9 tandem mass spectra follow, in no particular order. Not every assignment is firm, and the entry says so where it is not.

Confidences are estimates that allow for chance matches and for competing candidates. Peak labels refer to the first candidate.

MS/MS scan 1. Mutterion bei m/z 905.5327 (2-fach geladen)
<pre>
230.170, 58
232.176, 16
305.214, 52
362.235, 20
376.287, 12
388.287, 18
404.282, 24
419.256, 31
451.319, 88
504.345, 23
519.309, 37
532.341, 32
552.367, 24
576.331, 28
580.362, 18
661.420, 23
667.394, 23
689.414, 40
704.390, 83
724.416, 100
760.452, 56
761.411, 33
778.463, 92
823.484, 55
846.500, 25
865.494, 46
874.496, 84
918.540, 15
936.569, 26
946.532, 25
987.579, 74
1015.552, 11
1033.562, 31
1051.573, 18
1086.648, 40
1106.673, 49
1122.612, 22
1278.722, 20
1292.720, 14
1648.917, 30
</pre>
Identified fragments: 305.214 is intact tag, 362.235 is b(1), 419.256 is b(2), 451.319 is y(1), 504.345 is a(3), 532.341 is b(3), 580.362 is y(2), 667.394 is y(3), 704.390 is b(5), 724.416 is y(4), 761.411 is b(6), 823.484 is y(5), 846.500 is a(7), 874.496 is b(7), 936.569 is y(6), 987.579 is b(8), 1086.648 is b(9), 1106.673 is y(8), 1278.722 is y(10)
Likeliest peptide: [+304.2071]-GGIGDGLLVGSEK[+304.2071] (prob. 99%)
Mass error: +0.8 ppm; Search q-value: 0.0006; Precursor neutral mass: 1809.051 Da; Order not shown by the fragments: G4-D5

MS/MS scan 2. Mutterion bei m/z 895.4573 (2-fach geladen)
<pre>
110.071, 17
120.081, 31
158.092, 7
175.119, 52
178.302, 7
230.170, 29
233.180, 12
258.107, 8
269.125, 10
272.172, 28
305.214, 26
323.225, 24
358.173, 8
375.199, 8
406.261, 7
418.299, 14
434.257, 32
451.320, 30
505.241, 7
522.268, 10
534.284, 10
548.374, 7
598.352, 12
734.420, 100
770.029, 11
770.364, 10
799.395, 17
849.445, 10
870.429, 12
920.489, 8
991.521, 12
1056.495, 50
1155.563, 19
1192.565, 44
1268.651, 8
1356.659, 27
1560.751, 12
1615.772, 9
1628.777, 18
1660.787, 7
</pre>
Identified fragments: 120.081 is F immonium, 158.092 is y(1)-NH3, 175.119 is y(1), 258.107 is internal AAD, 305.214 is intact tag, 358.173 is y(3)-NH3, 375.199 is y(3), 406.261 is a(1), 434.257 is b(1), 505.241 is y(4)-NH3, 522.268 is y(4), 734.420 is y(6), 799.395 is b(3), 849.445 is y(7), 870.429 is b(4), 920.489 is y(8), 991.521 is y(9), 1056.495 is b(6), 1155.563 is b(7), 1192.565 is y(10)-NH3, 1268.651 is b(8), 1356.659 is y(11)
Likeliest peptide: [+304.2071]-EFW[+31.9898]AADVIFAER (prob. 90%)
Mass error: -0.4 ppm; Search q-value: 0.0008; Species: Mus musculus; Precursor neutral mass: 1788.900 Da; Order not shown by the fragments: F2-W3, A10-E11

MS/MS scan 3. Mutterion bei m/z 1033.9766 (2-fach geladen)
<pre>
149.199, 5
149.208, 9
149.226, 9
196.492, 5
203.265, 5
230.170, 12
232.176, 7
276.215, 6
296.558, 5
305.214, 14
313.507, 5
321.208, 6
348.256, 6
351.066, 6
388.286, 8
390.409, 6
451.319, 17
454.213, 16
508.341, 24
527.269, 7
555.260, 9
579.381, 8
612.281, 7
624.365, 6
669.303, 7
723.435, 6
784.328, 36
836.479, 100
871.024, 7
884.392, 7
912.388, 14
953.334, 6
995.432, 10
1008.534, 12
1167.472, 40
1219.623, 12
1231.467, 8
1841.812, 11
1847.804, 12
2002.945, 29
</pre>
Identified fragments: 305.214 is intact tag, 451.319 is y(1), 454.213 is b(1), 508.341 is y(2), 527.269 is a(2), 555.260 is b(2), 579.381 is y(3), 612.281 is b(3), 669.303 is b(4), 723.435 is y(5), 784.328 is b(5), 836.479 is y(6), 884.392 is a(7), 912.388 is b(7), 995.432 is b(8)-CH4SO, 1008.534 is y(8), 1167.472 is b(10)-CH4SO, 1219.623 is y(11)-CH4SO, 1231.467 is b(10)
Likeliest peptide: [+304.2071]-C[+45.9877]TGGDGAM[+15.9949]GDP[+15.9949]GSAGK[+304.2071] (prob. 40%) or none of these (prob. 60%)
Precursor neutral mass: 2065.939 Da

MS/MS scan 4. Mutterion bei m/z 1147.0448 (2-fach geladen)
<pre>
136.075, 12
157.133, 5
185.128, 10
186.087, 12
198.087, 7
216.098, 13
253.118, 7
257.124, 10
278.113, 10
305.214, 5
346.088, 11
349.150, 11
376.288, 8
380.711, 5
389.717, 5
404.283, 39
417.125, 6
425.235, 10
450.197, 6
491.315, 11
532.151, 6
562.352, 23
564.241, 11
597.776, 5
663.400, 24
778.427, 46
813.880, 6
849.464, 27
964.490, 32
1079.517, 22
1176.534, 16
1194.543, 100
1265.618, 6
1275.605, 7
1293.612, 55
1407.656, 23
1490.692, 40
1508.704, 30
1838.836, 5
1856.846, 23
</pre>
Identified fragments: 136.075 is Y immonium, 157.133 is internal AI-CO, 185.128 is internal AI, 186.087 is internal NA, 198.087 is internal NT-H2O, 216.098 is internal NT, 253.118 is y(2), 257.124 is internal NAA, 278.113 is internal YN, 305.214 is intact tag, 346.088 is internal DDD, 349.150 is internal YNA, 376.288 is a(1), 404.283 is b(1), 417.125 is internal DADD, 450.197 is internal TYNA, 491.315 is b(2), 562.352 is b(3), 663.400 is b(4), 778.427 is b(5), 849.464 is b(6), 964.490 is b(7), 1079.517 is b(8), 1176.534 is b(9)-H2O, 1194.543 is b(9), 1265.618 is a(10), 1275.605 is b(10)-H2O, 1293.612 is b(10), 1407.656 is b(11), 1490.692 is b(12)-H2O, 1508.704 is b(12), 1838.836 is b(15)-H2O, 1856.846 is b(15)
Likeliest peptide: [+304.2071]-VSATDADDDVNTYNAAIAY (prob. 99%)
Mass error: +1.4 ppm; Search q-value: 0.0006; Species: Mus musculus; Precursor neutral mass: 2292.075 Da; Order not shown by the fragments: Y13-A15, A16-I17, A18-Y19

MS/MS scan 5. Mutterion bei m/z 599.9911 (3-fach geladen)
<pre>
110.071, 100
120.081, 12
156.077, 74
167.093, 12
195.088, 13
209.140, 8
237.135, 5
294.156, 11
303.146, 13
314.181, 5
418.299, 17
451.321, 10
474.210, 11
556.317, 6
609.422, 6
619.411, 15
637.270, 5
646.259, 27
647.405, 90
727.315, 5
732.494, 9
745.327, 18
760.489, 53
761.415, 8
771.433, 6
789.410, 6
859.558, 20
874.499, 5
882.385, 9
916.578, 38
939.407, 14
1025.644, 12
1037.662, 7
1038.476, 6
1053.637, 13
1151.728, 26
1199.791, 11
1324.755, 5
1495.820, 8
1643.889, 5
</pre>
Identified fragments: 110.071 is H immonium, 120.081 is F immonium, 156.077 is y(1), 167.093 is internal GH-CO, 195.088 is internal GH, 209.140 is internal HV-CO, 237.135 is internal HV, 294.156 is internal VGH, 303.146 is y(2), 418.299 is b(1), 474.210 is y(4), 619.411 is a(4), 646.259 is y(6), 647.405 is b(4), 727.315 is y(7)-H2O, 732.494 is a(5), 745.327 is y(7), 760.489 is b(5), 859.558 is b(6), 882.385 is y(8), 916.578 is b(7), 939.407 is y(9), 1025.644 is a(8), 1038.476 is y(10), 1053.637 is b(8), 1324.755 is b(11), 1495.820 is b(13)
Likeliest peptide: [+304.2071]-LTGAIVGHVGDGNFH (prob. 99%)
Mass error: +1.1 ppm; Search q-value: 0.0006; Species: Mus musculus; Precursor neutral mass: 1796.951 Da; Order not shown by the fragments: T2-A4, G10-D11, G12-N13

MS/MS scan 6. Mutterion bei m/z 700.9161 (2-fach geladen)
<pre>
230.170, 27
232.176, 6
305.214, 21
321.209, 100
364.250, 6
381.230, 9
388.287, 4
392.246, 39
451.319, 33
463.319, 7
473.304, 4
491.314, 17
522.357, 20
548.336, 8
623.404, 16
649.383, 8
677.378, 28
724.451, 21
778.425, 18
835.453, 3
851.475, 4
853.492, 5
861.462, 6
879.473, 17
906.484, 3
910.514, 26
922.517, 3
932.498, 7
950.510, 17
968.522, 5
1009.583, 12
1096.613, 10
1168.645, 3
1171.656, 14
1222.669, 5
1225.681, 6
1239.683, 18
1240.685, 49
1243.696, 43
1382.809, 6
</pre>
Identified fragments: 305.214 is intact tag, 364.250 is a(1), 392.246 is b(1), 451.319 is y(1), 463.319 is a(2), 473.304 is b(2)-H2O, 491.314 is b(2), 522.357 is y(2), 548.336 is b(3), 623.404 is y(3), 649.383 is a(4), 677.378 is b(4), 724.451 is y(4), 778.425 is b(5), 851.475 is a(6), 853.492 is y(5), 861.462 is b(6)-H2O, 879.473 is b(6), 910.514 is y(6), 922.517 is a(7), 932.498 is b(7)-H2O, 950.510 is b(7), 1009.583 is y(7)
Likeliest peptide: [+304.2071]-SVGETTAK[+304.2071] (prob. 99%)
Mass error: +0.6 ppm; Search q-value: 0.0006; Precursor neutral mass: 1399.818 Da; Order not shown by the fragments: none

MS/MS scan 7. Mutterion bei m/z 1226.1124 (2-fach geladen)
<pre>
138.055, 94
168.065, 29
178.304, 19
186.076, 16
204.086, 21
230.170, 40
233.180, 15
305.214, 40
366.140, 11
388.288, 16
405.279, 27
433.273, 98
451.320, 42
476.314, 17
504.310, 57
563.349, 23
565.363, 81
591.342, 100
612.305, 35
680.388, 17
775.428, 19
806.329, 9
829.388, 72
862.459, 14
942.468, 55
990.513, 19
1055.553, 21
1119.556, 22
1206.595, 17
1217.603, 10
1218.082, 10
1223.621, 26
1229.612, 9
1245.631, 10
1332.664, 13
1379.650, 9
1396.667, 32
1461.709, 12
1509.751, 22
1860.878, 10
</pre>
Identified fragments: 305.214 is intact tag, 405.279 is a(1), 433.273 is b(1), 451.320 is y(1), 476.314 is a(2), 504.310 is b(2), 563.349 is a(3), 565.363 is y(2), 591.342 is b(3), 680.388 is y(3), 775.428 is b(5), 829.388 is y(4), 862.459 is b(6), 942.468 is y(5), 990.513 is b(7), 1055.553 is y(6), 1119.556 is b(8), 1206.595 is b(9), 1217.603 is parent-NH3 2+, 1245.631 is y(7), 1332.664 is y(8), 1379.650 is b(10)-NH3, 1396.667 is b(10), 1461.709 is y(9), 1509.751 is b(11), 1860.878 is y(13)
Likeliest peptide: [+304.2071]-QASPSSQESW[+3.9949]IIC[+45.9877]DNK[+304.2071] (prob. 40%) or none of these (prob. 60%)
Precursor neutral mass: 2450.210 Da

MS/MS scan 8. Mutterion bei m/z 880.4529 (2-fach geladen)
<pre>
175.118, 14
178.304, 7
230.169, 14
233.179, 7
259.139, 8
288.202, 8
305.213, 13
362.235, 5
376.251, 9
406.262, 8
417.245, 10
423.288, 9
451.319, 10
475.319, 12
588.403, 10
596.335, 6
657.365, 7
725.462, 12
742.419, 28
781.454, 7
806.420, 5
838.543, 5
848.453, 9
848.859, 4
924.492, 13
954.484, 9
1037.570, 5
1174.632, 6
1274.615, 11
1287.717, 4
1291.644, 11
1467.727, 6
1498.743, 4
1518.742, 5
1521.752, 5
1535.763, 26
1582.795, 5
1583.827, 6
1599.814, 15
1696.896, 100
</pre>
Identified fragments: 175.118 is y(1), 259.139 is y(2)-NH3, 305.213 is intact tag, 406.262 is b(1), 596.335 is b(2), 742.419 is y(7)-CH4SO, 806.420 is y(7), 848.453 is parent-CH4SO 2+, 954.484 is b(6)
Likeliest peptide: [+304.2071]-TW[+3.9949]TAADM[+15.9949]AAQITR (prob. 40%) or none of these (prob. 60%)
Precursor neutral mass: 1758.891 Da

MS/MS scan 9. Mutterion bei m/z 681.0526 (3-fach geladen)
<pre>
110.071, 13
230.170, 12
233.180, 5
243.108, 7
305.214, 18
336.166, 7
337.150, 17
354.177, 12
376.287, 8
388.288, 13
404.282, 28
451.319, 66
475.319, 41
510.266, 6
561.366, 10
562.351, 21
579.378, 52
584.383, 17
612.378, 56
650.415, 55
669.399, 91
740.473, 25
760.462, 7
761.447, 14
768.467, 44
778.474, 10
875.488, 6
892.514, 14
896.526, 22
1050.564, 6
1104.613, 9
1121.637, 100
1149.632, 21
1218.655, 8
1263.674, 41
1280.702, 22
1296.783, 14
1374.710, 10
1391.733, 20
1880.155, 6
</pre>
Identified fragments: 110.071 is H immonium, 243.108 is internal NQ, 305.214 is intact tag, 376.287 is a(1), 404.282 is b(1), 451.319 is y(1), 475.319 is b(2), 561.366 is y(2)-H2O, 562.351 is y(2)-NH3, 579.378 is y(2), 584.383 is a(3), 612.378 is b(3), 650.415 is y(3), 669.399 is b(4), 740.473 is a(5), 760.462 is y(4)-H2O, 761.447 is y(4)-NH3, 768.467 is b(5), 778.474 is y(4), 875.488 is y(5)-NH3, 892.514 is y(5), 896.526 is b(6), 1050.564 is b(8), 1121.637 is a(9), 1149.632 is b(9), 1263.674 is b(10), 1374.710 is b(11)-NH3, 1391.733 is b(11)
Likeliest peptide: [+304.2071]-VAHGVQN[-17.0265]GVNQAQK[+304.2071] (prob. 70%) or none of these (prob. 30%)
Precursor neutral mass: 2040.136 Da

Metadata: organism=Mus musculus. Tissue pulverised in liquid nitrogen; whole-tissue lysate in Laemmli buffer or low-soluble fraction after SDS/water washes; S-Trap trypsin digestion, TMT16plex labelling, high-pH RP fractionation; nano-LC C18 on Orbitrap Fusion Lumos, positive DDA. Proteins were cut into peptides with trypsin. The measurements were made on Orbitrap Fusion Lumos.